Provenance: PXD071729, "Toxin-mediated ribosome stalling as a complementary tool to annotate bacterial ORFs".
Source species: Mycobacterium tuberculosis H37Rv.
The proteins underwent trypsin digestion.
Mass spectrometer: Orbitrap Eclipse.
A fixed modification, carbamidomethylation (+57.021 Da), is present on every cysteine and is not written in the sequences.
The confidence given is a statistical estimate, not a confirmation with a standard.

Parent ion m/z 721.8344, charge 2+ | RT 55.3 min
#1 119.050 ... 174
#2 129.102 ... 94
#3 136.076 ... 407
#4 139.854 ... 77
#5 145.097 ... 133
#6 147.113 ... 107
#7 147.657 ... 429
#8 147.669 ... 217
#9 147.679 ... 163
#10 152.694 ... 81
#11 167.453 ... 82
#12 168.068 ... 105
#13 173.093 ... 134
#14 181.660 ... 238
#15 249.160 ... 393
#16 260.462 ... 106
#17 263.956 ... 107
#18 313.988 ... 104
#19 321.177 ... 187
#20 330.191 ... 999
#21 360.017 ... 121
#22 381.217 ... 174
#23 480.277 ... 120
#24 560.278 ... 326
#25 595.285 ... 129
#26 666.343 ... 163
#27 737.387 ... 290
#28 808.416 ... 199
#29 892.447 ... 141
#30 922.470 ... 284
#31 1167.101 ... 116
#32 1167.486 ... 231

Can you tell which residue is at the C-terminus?
K, that is, lysine.

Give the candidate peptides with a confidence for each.
TASNM(+15.99)NAAADVYAK [very strong, 99%]

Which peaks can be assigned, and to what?
y1-H2O = 129.102; immonium Y = 136.076; a2 = 145.097; y1 = 147.113; b2 = 173.093; y3 = 381.217; y4 = 480.277; y6 = 666.343; y7 = 737.387; y8 = 808.416; y9 = 922.470

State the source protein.
ESX-1 secretion-associated protein EspJ (espJ, P9WJC3), residues 68 to 81.

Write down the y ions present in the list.
y1, y3, y4, y6, y7, y8 and y9.